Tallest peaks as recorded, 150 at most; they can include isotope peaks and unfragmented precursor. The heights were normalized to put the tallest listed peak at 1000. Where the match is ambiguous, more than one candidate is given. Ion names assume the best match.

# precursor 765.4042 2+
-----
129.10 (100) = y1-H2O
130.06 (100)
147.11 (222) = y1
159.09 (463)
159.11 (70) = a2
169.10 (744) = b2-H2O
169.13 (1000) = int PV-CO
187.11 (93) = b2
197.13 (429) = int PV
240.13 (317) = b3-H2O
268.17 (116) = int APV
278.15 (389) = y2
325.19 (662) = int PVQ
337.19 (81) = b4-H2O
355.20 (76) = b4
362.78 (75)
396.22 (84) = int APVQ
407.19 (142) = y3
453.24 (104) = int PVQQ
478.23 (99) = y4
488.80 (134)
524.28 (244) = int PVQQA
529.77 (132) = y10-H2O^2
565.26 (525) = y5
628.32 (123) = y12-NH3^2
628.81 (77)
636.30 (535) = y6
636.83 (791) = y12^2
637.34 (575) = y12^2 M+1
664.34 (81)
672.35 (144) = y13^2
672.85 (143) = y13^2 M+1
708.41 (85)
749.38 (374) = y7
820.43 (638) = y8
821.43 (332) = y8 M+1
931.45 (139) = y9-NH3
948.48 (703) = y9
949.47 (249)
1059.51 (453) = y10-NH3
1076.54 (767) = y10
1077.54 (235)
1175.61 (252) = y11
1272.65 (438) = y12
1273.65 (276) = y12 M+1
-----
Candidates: {"VSAPVQQALASAEMK": 0.99}
PTMs: none
Theoretical neutral mass: 1528.7919 Da
Mass error: +1.3 ppm
Cleavages seen: 13 of 14
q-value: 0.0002
Precursor neutral mass: 1528.794 Da
Residues whose order the peaks leave open: V1-S2

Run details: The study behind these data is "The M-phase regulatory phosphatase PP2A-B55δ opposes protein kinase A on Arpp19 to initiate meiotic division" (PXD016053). Sampled organism(s): Xenopus laevis. Proteins were cut into peptides with trypsin. Measurements were performed with Q Exactive Plus as the instrument.